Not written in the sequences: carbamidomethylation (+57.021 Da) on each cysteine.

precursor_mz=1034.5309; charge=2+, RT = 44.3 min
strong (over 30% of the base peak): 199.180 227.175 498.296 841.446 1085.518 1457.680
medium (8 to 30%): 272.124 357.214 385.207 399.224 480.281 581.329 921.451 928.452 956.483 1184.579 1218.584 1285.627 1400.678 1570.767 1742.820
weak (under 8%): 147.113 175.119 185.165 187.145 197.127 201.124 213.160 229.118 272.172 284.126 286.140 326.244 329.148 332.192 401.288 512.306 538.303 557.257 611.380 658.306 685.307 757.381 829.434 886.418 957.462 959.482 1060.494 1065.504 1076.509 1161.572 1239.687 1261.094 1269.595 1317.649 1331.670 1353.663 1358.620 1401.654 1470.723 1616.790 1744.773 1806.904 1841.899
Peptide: ILVGDIGDTVEDPYTSFVK (0.99)
PTMs: none | Formula: C94H146N20O32 | Mass error: +2.9 ppm | Bond coverage: 13 of 18 | Order taken from the database: G4-D5, P13-Y14, S16-V18
Fragment matches: y1+ 147.113 | LV-CO internal 185.165 | a2+ 199.180 | TV internal 201.124 | LV internal 213.160 | b2+ 227.175 | DI internal 229.118 | VGD internal 272.124 | GDI internal 286.140 | b3+ 326.244 | LVGD internal 385.207 | y4+ 480.281 | b5+ 498.296 | y5+ 581.329 | b6+ 611.380 | y7+ 841.446 | y17++ 921.451 | y8+ 956.483 | y9+ 1085.518 | y10+ 1184.579 | y11+ 1285.627 | y12+ 1400.678 | y13+ 1457.680 | y14+ 1570.767 | y16+ 1742.820 | y17+ 1841.899

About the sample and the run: This sample is of Homo sapiens origin. Sample details: run type: fraction series; strain: Hep3B; material: cells; health: hepatocellular carcinoma; method: Q Exactive, data-dependent LC-MS/MS; fraction: fraction 7. Fragmentation | HCD.